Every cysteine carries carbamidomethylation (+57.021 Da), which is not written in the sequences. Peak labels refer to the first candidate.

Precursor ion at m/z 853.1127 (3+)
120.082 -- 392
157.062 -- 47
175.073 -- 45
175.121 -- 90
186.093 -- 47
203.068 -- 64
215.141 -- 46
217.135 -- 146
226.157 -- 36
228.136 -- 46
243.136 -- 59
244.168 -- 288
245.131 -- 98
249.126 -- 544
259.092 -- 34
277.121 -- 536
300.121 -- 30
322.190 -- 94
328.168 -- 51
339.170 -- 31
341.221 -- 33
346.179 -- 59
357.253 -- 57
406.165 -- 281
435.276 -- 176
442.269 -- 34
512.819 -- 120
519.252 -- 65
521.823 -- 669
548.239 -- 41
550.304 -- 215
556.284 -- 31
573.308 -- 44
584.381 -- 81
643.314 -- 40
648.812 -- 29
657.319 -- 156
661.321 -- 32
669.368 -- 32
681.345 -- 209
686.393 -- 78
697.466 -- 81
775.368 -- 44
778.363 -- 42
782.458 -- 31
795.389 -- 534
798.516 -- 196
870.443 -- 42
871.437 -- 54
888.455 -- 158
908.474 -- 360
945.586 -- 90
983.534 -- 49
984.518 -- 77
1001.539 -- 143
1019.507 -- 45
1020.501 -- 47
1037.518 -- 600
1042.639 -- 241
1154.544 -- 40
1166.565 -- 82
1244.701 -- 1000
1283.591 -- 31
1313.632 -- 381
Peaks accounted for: 120.082 -> F immonium | 226.157 -> y2-18 | 244.168 -> y2 | 300.121 -> internal-SDP | 328.168 -> internal-PFT-18 | 341.221 -> internal-LNL | 346.179 -> internal-PFT | 357.253 -> y3 | 442.269 -> internal-TLNL | 512.819 -> y9-18^2 | 521.823 -> y9^2 | 573.308 -> internal-PFTLN | 584.381 -> y5 | 648.812 -> b11-17^2 | 686.393 -> internal-PFTLNL | 697.466 -> y6 | 798.516 -> y7 | 945.586 -> y8 | 1042.639 -> y9 | 1244.701 -> y11
Leading candidate: (+43.01)-CEIRNPVSASRSDPFTLNLLPK, 0.90
Modified residues: carbamylation on the N-terminus; Formula: C110H181N33O35S; Precursor mass error: +1.7 ppm; Explained intensity: 38%; Cleavages seen: 8 of 21; Source protein: Pregnancy-specific beta-1-glycoprotein 8 (PSG8, Q9UQ74); Precursor neutral mass: 2556.316 Da

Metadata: The sample derives from Homo sapiens. Fragmentation was done with HCD.